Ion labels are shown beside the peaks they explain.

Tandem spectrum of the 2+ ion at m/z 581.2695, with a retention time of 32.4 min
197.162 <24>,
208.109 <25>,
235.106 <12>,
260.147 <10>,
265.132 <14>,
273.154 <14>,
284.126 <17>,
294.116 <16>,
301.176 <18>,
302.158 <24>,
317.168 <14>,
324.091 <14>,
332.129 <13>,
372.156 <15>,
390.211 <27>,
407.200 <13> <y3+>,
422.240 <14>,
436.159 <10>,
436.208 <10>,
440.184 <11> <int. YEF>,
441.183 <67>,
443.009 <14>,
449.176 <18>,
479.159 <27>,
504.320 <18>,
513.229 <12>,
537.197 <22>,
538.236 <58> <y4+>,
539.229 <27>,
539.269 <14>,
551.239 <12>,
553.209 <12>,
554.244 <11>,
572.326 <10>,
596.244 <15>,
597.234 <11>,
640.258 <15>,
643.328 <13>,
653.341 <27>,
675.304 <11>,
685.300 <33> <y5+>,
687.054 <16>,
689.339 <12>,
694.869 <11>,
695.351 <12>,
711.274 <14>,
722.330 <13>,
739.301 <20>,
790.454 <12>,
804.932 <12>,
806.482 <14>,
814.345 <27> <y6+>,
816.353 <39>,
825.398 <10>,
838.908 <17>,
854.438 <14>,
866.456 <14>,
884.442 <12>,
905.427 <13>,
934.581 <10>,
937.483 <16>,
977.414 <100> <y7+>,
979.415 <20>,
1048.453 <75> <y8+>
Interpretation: IAYEFMEMK [0.99]
Modifications: none | Chemical formula: C53H80N10O15S2 | Precursor error: -0.1 ppm | Measured neutral mass: 1160.524 Da | Order taken from the database: E7-K9

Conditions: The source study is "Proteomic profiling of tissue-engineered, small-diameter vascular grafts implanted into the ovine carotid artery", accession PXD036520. Sample origin: Ovis aries. The peptides result from digestion with trypsin. Data acquired on timsTOF Pro.